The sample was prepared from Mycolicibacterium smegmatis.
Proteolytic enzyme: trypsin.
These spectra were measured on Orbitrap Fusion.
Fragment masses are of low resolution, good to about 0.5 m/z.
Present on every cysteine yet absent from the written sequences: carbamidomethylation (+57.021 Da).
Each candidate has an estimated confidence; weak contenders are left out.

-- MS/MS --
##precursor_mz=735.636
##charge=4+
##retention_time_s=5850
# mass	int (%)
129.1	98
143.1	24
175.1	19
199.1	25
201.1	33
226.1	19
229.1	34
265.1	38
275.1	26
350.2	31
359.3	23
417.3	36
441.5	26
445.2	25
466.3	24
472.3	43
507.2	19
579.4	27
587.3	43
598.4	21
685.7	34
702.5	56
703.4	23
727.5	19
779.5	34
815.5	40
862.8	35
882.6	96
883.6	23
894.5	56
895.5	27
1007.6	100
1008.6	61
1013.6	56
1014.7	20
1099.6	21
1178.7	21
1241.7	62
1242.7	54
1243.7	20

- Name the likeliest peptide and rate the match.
  IDKGLAEEADGVQLMKPMPTLDDLLAR
Probability correct: 99%
Runners-up: none

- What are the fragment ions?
  y11 at 1241.7, y6 at 702.5, y9 at 1013.6, y11 M+1 at 1242.7, y5 at 587.3, y4 at 472.3, y7 at 815.5, y12++ at 685.7, b2 at 229.1, a2 at 201.1, y6 M+1 at 703.4, y3 at 359.3, b11 at 1099.6, b6 at 598.4, y9 M+1 at 1014.7, y9++ at 507.2, y1 at 175.1, b7 at 727.5